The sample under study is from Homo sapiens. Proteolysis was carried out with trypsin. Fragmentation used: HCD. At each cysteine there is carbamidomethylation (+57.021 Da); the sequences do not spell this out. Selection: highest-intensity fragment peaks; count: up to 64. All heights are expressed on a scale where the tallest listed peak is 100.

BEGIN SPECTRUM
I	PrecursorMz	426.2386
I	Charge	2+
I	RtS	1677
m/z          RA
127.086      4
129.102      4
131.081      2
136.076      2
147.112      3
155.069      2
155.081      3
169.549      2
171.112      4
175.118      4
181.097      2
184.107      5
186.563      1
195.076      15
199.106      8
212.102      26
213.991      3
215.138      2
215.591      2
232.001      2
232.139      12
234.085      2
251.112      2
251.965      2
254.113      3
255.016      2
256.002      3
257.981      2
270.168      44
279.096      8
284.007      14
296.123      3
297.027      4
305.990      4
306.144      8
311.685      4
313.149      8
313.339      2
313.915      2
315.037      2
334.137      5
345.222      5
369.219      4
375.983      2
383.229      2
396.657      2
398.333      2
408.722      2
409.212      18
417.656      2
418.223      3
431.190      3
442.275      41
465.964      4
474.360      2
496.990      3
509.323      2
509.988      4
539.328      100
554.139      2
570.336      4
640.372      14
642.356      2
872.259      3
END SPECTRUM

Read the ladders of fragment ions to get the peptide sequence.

The neutral mass calculated from the precursor m/z 426.2386 and charge 2+ is 850.463 Da.

y fragments, read from the C-terminus, starting with one water and one proton (19.018):
y1 175.118: +156.100 = R
y2 232.139: +57.021 = G
y3 345.222: +113.083 = L/I
y4 442.275: +97.053 = P
y5 539.328: +97.053 = P
y6 640.372: +101.044 = T
From the final y ion to the full peptide (MH+): 211.10 = possibly N + P (order not shown)

Reading from the N-terminal end, the b series starts at a proton (1.007):
b2 212.102: +211.095 = possibly N + P (order not shown)
b3 313.149: +101.047 = T

That gives {211.095}TPPLGR; these steps do not settle the rest. L is written for L/I.

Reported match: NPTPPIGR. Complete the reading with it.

- NP: calculated 211.096, observed 211.095
Its calculated mass is 850.466 Da, and the precursor gives 850.463.

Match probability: 99%
Peak annotations: 171.112 is internal IG, 175.118 is y1, 181.097 is internal PT-H2O, 184.107 is a2, 195.076 is b2-NH3, 199.106 is internal PT, 212.102 is b2, 232.139 is y2, 270.168 is y5 2+, 296.123 is b3-NH3, 311.685 is y6-H2O 2+, 313.149 is b3, 345.222 is y3, 369.219 is y7 2+, 442.275 is y4, 539.328 is y5, 640.372 is y6